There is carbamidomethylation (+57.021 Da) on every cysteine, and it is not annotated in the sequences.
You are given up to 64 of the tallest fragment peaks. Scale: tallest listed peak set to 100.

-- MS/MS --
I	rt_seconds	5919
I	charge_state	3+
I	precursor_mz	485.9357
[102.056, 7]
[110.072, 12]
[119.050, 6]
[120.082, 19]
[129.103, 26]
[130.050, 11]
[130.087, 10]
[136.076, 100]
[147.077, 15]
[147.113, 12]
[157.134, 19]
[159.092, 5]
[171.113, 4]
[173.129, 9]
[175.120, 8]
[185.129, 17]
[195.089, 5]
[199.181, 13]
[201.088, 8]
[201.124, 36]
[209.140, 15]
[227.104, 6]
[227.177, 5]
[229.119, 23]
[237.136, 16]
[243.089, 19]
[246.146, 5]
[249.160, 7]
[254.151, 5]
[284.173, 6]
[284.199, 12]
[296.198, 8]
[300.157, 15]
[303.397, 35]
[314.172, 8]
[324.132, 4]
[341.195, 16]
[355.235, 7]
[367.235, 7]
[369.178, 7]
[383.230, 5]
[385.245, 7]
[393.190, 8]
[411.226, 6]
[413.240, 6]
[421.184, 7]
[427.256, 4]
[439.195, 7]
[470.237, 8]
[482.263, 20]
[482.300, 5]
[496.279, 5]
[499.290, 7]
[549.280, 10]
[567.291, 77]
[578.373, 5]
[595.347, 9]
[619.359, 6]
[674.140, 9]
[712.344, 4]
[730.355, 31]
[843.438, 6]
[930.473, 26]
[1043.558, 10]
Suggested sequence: VEAILSIYPEGHK
Probability: 99%
Mods: none
Chemical formula: C67H106N16O20
Monoisotopic mass: 1454.7769 Da
Cleavages seen: 11 of 12
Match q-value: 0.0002
Organism: Drosophila melanogaster
Fragment matches: E immonium (102.06) | H immonium (110.07) | y1-18 (129.10) | y1-17 (130.09) | Y immonium (136.08) | y1 (147.11) | int AI-28 (157.13) | int AI (185.13) | int GH (195.09) | int IL-28 (199.18) | int EA (201.09) | a2 (201.12) | int PE (227.10) | int IL (227.18) | b2 (229.12) | y2 (284.17) | b3 (300.16) | int EAI (314.17) | int EGH (324.13) | y3 (341.20) | a4 (385.25) | b4 (413.24) | int PEGH (421.18) | int EAIL (427.26) | y4 (470.24) | y5-18 (549.28) | y5 (567.29) | b6-18 (595.35) | y6-18 (712.34) | y6 (730.36) | y7 (843.44) | y8 (930.47) | y9 (1043.56)

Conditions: The sample was sourced from Drosophila melanogaster. The protease here was trypsin. Precursors were fragmented using HCD.